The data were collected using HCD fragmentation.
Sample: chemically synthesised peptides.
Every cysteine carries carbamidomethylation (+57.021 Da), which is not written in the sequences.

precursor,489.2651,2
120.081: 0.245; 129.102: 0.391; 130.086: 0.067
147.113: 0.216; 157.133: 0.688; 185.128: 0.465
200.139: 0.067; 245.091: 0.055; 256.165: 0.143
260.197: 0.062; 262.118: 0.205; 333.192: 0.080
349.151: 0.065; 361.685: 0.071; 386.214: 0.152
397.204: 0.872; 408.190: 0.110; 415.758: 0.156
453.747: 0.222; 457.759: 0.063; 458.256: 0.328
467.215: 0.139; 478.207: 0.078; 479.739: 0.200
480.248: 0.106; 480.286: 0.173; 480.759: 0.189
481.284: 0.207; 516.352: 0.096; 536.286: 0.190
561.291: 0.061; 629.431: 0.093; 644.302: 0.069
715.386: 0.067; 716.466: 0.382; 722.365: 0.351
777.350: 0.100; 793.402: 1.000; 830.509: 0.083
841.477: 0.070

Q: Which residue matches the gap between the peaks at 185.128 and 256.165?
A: The residue matching the gap of 71.037 is alanine (A), residue mass 71.037.

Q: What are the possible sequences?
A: AIAWKCTK
Est. probability: 0.99

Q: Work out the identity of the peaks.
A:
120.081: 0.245 [?]; 129.102: 0.391 [y1-H2O]; 130.086: 0.067 [y1-NH3]
147.113: 0.216 [y1]; 157.133: 0.688 [a2]; 185.128: 0.465 [b2]
200.139: 0.067 [?]; 245.091: 0.055 [?]; 256.165: 0.143 [b3]
260.197: 0.062 [?]; 262.118: 0.205 [?]; 333.192: 0.080 [?]
349.151: 0.065 [?]; 361.685: 0.071 [y5(2+)]; 386.214: 0.152 [?]
397.204: 0.872 [y6(2+)]; 408.190: 0.110 [y3]; 415.758: 0.156 [?]
453.747: 0.222 [y7(2+)]; 457.759: 0.063 [?]; 458.256: 0.328 [?]
467.215: 0.139 [?]; 478.207: 0.078 [?]; 479.739: 0.200 [?]
480.248: 0.106 [?]; 480.286: 0.173 [?]; 480.759: 0.189 [?]
481.284: 0.207 [?]; 516.352: 0.096 [?]; 536.286: 0.190 [y4]
561.291: 0.061 [?]; 629.431: 0.093 [?]; 644.302: 0.069 [?]
715.386: 0.067 [?]; 716.466: 0.382 [?]; 722.365: 0.351 [y5]
777.350: 0.100 [?]; 793.402: 1.000 [y6]; 830.509: 0.083 [?]
841.477: 0.070 [?]

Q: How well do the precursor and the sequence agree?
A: Theory gives m/z 489.2655; the error is then -0.8 ppm.

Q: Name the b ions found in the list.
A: b2 and b3.